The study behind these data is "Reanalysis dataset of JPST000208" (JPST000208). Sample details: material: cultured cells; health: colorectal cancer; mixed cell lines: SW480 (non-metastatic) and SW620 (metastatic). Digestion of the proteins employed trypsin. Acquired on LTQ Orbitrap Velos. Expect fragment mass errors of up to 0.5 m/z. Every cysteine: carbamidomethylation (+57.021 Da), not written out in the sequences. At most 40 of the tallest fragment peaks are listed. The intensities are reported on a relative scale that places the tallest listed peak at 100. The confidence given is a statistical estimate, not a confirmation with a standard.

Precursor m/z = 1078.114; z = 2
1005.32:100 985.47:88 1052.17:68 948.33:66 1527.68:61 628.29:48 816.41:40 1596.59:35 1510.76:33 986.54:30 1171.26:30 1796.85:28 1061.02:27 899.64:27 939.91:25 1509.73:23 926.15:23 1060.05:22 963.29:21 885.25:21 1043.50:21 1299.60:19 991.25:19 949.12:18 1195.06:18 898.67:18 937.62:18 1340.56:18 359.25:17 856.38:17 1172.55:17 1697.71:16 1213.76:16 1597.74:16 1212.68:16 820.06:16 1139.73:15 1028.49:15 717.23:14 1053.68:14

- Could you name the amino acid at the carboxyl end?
  That is lysine (K).

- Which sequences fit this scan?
  GKGGSGDSAVKQVQIDGLVVLK
ID confidence: 99%

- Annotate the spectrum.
  359.25 (y3) | 628.29 (y6) | 717.23 (b9) | 816.41 (b10) | 856.38 (y8) | 885.25 (y17++) | 985.47 (y20++) | 1005.32 (b21++) | 1171.26 (b13) | 1299.60 (b14) | 1509.73 (y14) | 1527.68 (b16) | 1596.59 (y15) | 1597.74 (y15 M+1) | 1697.71 (b18) | 1796.85 (b19)

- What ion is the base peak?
  m/z 1005.32 is due to b21++, that is, the first 21 residues (GKGGSGDSAVKQVQIDGLVVL), charge 2+.

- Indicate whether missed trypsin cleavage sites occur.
  2 in total, after K2 and K11.

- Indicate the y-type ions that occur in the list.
  y3, y6, y8, y14, y15, y17 and y20.

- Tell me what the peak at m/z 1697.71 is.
  The ion observed at m/z 1697.71 is b18. It represents the first 18 residues (GKGGSGDSAVKQVQIDGL), charge 1+.